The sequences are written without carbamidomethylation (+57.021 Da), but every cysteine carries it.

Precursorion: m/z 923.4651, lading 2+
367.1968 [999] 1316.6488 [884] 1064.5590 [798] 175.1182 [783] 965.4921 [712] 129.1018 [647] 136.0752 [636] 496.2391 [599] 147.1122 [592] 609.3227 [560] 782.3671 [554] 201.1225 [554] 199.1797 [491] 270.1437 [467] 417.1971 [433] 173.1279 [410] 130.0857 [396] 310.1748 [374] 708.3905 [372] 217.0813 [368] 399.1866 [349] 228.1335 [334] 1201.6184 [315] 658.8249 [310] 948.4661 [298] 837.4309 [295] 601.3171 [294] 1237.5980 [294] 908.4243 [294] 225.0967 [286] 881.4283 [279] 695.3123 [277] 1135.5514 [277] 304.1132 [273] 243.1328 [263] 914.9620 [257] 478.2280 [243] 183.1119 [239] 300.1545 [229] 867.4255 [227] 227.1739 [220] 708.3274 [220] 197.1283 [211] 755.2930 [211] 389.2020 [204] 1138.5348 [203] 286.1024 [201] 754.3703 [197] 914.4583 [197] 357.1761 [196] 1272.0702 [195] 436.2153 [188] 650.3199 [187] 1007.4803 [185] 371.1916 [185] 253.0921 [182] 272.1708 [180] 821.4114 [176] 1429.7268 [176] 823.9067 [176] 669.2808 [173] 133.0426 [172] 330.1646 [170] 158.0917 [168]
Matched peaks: 147.1122: y1; 310.1748: y2; 367.1968: y3; 496.2391: y4; 609.3227: y5; 708.3905: y6; 837.4309: y7; 965.4921: y8; 1064.5590: y9; 1201.6184: y10; 601.3171: y10++; 1316.6488: y11; 658.8249: y11++; 1429.7268: y12; 201.1225: b2; 417.1971: b4; 782.3671: b7; 881.4283: b8; 1138.5348: b10; 1237.5980: b11; 129.1018: y1-H2O; 130.0857: y1-NH3; 478.2280: y4-H2O; 948.4661: y8-NH3; 183.1119: b2-H2O; 270.1437: b3-H2O; 399.1866: b4-H2O; 173.1279: a2; 389.2020: a4; 754.3703: a7; 914.4583: precursor-H2O++; 217.0813: internal SE; 225.0967: internal N[Deamidated]H-CO; 228.1335: internal VQ; 243.1328: internal EL; 253.0921: internal N[Deamidated]H; 286.1024: internal SSE-H2O; 300.1545: internal LEG; 304.1132: internal SSE; 330.1646: internal SEL; 357.1761: internal VQE; 136.0752: Imm-Y; 914.9620: precursor-H2O++ isotope
Candidate: LSSELN[Deamidated]HVQEVLEGYK
Estimated confidence: firm
Mods: deamidation on N6
Explained intensity: 76%
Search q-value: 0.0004
Precursor neutral mass: 1844.916 Da
Stretches of unproven order: L1-S2, S3-E4

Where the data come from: Sample organism: Mus musculus. Sample conditions: genotype: wild type; treatment: anti-MCCA antibody pull-down. The digest was prepared with trypsin. Instrument: Q Exactive; fragmentation: HCD.